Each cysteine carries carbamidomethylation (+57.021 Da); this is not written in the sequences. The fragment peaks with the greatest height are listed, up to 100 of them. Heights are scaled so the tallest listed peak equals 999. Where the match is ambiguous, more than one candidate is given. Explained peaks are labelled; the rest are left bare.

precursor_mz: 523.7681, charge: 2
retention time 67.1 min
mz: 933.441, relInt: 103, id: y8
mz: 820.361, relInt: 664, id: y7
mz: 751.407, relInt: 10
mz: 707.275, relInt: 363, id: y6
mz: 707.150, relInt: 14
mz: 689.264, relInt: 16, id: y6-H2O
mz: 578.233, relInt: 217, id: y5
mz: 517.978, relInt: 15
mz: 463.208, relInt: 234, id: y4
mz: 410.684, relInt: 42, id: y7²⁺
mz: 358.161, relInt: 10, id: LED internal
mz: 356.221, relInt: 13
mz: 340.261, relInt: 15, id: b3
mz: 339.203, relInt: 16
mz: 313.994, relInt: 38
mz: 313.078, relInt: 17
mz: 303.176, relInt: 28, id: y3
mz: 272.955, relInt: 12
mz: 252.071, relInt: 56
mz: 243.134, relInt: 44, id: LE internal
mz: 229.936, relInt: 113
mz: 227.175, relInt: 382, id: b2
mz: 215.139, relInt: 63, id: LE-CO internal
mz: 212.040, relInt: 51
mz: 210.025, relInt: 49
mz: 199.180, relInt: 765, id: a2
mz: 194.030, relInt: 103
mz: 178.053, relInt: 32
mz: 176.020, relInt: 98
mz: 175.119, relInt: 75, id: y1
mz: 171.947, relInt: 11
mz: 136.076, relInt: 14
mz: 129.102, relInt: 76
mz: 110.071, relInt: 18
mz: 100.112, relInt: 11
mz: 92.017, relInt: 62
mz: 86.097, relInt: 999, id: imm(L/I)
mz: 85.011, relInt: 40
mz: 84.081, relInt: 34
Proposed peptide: LLLEDCGAR 0.99
Calculated monoisotopic mass: 1045.5226 Da
Precursor mass error: -0.9 ppm
Matched intensity: 82%
Bond coverage: 7 of 8
Protein match: Probable non-ribosomal peptide synthetase (PA3327, Q9HYR8)
Protein's organism: Pseudomonas aeruginosa
Measured neutral mass: 1045.522 Da

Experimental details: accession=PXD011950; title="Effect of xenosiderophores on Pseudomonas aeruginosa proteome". Taxonomy: Pseudomonas aeruginosa PAO1. Sample details: strain: PAO1; material: cell lysate; medium: iron-starvation medium. The proteins had been digested by trypsin. The experiment used Q Exactive as its mass spectrometer.